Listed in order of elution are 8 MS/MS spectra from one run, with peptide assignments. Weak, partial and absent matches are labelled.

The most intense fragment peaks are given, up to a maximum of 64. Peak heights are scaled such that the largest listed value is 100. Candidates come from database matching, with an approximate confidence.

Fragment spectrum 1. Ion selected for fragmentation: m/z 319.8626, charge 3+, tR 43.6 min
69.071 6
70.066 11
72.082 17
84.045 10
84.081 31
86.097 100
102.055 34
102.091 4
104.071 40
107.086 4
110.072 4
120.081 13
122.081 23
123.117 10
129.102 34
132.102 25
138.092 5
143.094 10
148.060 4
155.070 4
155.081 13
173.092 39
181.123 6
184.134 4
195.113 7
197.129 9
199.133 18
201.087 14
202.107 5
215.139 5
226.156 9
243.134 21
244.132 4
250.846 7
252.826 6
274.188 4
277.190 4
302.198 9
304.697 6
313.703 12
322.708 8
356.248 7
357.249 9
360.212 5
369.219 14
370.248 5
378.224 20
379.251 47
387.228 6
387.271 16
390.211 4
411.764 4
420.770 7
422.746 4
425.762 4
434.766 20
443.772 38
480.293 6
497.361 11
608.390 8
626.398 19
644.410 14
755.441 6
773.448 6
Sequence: AELRVKEL [0.90]
Taxon: Homo sapiens
Precursor neutral mass: 956.566 Da
Peak annotations: Imm-V = 72.08 | Imm-E-18 = 84.05 | Imm-K-17 = 84.08 | Imm-L/I = 86.10 | Imm-E = 102.06 | y1 = 132.10 | a2 = 173.09 | b2 = 201.09 | y2-18 = 243.13 | y5-18^2+ = 313.70 | y5^2+ = 322.71 | y6-18^2+ = 370.25 | y6^2+ = 379.25 | y7-18^2+ = 434.77 | y7^2+ = 443.77 | y5-18 = 626.40 | y5 = 644.41

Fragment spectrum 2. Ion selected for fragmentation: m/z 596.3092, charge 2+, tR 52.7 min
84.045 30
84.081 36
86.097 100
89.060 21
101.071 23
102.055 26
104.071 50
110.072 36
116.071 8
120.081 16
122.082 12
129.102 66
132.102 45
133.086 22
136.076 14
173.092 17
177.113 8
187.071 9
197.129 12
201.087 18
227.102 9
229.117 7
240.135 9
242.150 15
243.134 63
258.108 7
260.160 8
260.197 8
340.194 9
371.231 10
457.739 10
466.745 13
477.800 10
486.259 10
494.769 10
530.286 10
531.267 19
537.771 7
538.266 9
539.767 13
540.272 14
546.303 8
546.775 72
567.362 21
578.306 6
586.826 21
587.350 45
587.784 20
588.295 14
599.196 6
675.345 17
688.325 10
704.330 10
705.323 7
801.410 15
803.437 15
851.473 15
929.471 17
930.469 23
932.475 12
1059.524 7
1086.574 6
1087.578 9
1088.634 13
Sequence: LEKDPAFQMI [0.90]
Precursor neutral mass: 1190.604 Da
Peak annotations: Imm-E-18 = 84.05 | Imm-K-17 = 84.08 | Imm-L/I = 86.10 | Imm-Q = 101.07 | Imm-E = 102.06 | Imm-F = 120.08 | y1 = 132.10 | b2 = 243.13 | b3 = 371.23 | b4 = 486.26 | y4 = 538.27 | y9^2+ = 539.77 | y9^2+ isotope = 540.27 | precursor-17^2+ = 587.78 | b7 = 801.41 | b8 = 929.47

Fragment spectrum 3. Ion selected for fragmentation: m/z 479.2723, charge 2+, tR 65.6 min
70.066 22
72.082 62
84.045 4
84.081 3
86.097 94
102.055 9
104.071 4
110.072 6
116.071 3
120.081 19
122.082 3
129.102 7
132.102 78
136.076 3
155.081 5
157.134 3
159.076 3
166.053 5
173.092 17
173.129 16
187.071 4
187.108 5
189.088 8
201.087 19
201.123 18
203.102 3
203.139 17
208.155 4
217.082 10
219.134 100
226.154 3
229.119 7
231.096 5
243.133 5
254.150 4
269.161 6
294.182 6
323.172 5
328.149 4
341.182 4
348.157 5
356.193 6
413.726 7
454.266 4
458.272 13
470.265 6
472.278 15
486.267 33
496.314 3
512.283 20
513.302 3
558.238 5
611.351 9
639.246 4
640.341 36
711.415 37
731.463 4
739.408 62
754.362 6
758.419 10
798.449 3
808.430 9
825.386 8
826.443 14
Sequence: RESIPGVSL [0.75]; or other [0.25]
Precursor neutral mass: 956.530 Da
Peak annotations: Imm-P = 70.07 | Imm-V = 72.08 | Imm-E-18 = 84.05 | Imm-L/I = 86.10 | Imm-E = 102.06 | y1 = 132.10 | int. PG = 155.08 | int. VS = 187.11 | int. ES-28 = 189.09 | y2-18 = 201.12 | int. ES = 217.08 | y2 = 219.13 | int. PGV = 254.15 | int. PGVS = 341.18 | b8^2+ = 413.73 | y5-18 = 454.27 | a4 = 458.27 | precursor-18^2+ = 470.27 | y5 = 472.28 | b4 = 486.27 | b6 = 640.34 | a7 = 711.42 | b7 = 739.41 | a8 = 798.45 | b8-18 = 808.43 | b8 = 826.44
Likely also present: AEFVGVSHL (2+, m/z 479.75): b2 = 201.09 | y2 = 269.16 | b3 = 348.16 | y3 = 356.19 | y5 = 512.28 | y6 = 611.35 | y7 = 758.42

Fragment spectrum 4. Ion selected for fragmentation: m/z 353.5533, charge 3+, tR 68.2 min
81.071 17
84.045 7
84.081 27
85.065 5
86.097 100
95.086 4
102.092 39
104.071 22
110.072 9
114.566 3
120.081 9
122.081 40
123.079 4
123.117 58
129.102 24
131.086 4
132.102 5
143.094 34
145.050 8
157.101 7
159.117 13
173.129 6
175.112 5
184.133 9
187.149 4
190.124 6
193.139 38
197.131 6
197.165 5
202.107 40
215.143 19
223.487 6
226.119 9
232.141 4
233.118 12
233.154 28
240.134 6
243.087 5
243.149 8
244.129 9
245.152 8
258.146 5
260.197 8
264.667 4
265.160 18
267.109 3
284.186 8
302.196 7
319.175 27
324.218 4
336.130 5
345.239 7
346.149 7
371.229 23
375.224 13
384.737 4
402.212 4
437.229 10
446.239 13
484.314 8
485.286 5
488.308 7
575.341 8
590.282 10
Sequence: KEILSLDKL [0.99]
Taxon: Homo sapiens
Precursor neutral mass: 1057.638 Da
Peak annotations: Imm-E-18 = 84.05 | Imm-K-17 = 84.08 | Imm-L/I = 86.10 | y1 = 132.10 | b2-18 = 240.13 | b2 = 258.15 | y2 = 260.20 | b3 = 371.23 | y3 = 375.22 | b4 = 484.31 | y4 = 488.31 | y5 = 575.34

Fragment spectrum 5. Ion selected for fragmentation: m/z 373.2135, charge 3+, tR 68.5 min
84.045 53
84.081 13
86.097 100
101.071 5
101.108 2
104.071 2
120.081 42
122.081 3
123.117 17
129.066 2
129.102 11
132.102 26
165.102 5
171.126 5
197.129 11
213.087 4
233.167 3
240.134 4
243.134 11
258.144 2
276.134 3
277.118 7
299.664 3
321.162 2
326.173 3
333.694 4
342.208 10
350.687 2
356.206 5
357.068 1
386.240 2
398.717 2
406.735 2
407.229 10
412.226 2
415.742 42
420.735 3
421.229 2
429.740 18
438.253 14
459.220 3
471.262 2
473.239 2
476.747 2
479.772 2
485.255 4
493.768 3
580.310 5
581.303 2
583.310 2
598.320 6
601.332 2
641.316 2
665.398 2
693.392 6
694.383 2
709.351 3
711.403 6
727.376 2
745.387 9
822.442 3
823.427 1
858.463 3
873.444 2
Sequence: no peptide assigned
Precursor neutral mass: 1116.619 Da

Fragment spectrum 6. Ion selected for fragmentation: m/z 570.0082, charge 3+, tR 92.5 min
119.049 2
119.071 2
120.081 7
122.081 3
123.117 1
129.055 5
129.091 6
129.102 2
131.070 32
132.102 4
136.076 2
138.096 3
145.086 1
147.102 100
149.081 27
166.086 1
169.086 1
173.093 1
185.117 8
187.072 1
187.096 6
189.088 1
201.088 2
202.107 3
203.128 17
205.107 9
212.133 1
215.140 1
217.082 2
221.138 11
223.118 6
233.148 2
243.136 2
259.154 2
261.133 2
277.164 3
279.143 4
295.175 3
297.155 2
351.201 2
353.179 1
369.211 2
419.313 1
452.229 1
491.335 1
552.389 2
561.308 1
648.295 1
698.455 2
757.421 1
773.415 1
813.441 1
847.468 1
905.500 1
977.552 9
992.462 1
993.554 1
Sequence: no peptide assigned
Precursor neutral mass: 1707.003 Da

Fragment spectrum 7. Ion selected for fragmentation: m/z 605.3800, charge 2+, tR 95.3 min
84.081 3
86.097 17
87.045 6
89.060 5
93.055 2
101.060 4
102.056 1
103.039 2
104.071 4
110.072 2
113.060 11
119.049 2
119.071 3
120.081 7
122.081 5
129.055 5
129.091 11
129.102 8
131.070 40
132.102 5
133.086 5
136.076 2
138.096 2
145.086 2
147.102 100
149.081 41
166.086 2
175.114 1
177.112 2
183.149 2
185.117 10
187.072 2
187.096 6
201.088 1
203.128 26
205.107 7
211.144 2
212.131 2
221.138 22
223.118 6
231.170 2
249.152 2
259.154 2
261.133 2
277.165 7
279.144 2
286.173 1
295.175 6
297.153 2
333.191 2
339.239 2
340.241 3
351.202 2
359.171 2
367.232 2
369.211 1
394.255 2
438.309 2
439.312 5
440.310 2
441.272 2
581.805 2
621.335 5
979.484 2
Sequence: no peptide assigned
Precursor neutral mass: 1208.745 Da

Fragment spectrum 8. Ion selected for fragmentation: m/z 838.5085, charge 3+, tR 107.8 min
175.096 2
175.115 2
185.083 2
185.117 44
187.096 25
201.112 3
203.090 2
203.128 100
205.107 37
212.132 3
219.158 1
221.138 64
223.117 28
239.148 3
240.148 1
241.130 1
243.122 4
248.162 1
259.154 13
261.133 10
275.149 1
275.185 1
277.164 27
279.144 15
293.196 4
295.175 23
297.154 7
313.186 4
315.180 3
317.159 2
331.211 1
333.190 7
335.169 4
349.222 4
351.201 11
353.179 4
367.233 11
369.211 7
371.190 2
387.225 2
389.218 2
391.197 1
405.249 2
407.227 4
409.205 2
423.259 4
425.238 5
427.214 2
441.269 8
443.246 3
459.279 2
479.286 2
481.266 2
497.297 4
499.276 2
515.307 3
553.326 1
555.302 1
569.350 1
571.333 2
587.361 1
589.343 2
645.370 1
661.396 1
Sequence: no peptide assigned
Precursor neutral mass: 2512.504 Da

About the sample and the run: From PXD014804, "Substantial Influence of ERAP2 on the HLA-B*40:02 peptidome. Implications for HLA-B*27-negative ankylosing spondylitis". Sample organism: Homo sapiens. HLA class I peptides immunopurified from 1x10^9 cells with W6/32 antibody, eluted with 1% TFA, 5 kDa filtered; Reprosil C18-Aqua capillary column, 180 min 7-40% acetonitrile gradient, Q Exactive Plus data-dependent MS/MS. Was there a digestion step? No, the peptides were measured without protease treatment. Fragmentation: HCD.